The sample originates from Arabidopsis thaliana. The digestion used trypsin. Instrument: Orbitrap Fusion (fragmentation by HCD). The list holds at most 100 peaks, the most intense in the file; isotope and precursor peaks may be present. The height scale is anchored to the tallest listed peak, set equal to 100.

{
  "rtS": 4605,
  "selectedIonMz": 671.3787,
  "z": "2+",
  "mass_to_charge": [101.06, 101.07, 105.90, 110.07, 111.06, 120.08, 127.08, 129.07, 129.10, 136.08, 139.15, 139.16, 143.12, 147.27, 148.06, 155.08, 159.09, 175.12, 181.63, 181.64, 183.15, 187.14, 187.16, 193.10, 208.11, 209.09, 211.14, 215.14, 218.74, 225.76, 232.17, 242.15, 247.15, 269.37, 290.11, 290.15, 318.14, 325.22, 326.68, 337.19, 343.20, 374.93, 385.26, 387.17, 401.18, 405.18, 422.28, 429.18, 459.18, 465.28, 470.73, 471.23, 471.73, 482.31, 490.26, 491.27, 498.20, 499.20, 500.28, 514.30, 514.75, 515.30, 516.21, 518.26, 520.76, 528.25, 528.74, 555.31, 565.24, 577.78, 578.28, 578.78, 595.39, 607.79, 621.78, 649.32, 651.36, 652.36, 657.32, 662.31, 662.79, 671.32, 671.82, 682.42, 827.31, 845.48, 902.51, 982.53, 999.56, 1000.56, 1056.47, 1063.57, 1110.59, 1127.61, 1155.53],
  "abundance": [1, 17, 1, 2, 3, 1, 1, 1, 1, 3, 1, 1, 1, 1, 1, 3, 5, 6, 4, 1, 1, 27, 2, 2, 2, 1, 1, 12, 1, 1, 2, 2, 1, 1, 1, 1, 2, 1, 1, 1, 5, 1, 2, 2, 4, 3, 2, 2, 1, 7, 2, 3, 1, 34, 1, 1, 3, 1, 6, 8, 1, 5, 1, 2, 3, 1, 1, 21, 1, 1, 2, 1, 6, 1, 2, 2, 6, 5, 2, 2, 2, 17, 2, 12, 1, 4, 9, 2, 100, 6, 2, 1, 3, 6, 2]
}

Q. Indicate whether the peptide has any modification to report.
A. Nope.

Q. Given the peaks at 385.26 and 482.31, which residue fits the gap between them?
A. The interval measures 97.05 and matches proline (P), residue mass 97.05.

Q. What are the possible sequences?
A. TLQPGYSIPPLR
Estimated confidence: 0.99

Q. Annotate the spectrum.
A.
999.56 y9
482.31 y4
187.14 a2
555.31 y10-H2O++
101.07 imm Q
215.14 b2
682.42 y6
902.51 y8
465.28 y4-NH3
1000.56 y9 isotope
1127.61 y10
500.28 y9++
175.12 y1
595.39 y5
343.20 b3
845.48 y7
1110.59 y10-NH3
405.18 int(PGYS)
136.08 imm Y
155.08 int(PG)
518.26 int(PGYSI)
318.14 int(PGY)
242.15 int(LQ)
385.26 y3
982.53 y9-NH3
211.14 int(IP)
183.15 int(IP-CO)
127.08 int(PG-CO)

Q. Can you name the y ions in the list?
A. y1, y3, y4, y5, y6, y7, y8, y9 and y10.

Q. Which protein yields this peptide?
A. Large ribosomal subunit protein uL23cz/uL23cy (rpl23-A, P61845), residues 78 to 89; the same sequence is also encoded elsewhere (other genes: 1).